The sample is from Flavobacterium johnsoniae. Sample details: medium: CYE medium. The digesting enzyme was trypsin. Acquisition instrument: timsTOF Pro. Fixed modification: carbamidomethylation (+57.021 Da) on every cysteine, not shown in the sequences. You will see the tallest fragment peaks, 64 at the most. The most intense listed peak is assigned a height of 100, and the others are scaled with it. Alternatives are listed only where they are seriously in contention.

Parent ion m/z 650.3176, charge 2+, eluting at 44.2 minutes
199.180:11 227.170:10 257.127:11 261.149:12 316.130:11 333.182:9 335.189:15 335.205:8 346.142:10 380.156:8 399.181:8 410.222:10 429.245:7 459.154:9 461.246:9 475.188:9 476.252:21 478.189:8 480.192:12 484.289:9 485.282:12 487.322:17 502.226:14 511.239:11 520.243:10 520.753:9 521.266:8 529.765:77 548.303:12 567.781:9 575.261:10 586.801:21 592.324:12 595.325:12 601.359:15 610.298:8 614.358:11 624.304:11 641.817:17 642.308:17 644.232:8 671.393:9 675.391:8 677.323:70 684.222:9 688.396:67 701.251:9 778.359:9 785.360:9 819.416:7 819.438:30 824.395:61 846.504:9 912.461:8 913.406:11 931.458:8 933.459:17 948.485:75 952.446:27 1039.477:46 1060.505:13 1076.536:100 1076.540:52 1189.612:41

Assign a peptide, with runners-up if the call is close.
FLSQFSEGASAR
Confidence in the match: high
Lower-ranked matches: nothing close

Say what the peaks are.
y3 = 333.182; y5 = 461.246; b4 = 476.252; y10-H2O++ = 511.239; y10++ = 520.243; y11-H2O++ = 567.781; precursor-NH3++ = 641.817; y7 = 677.323; y8 = 824.395; y9 = 952.446; y10 = 1039.477

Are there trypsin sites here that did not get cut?
No missed sites.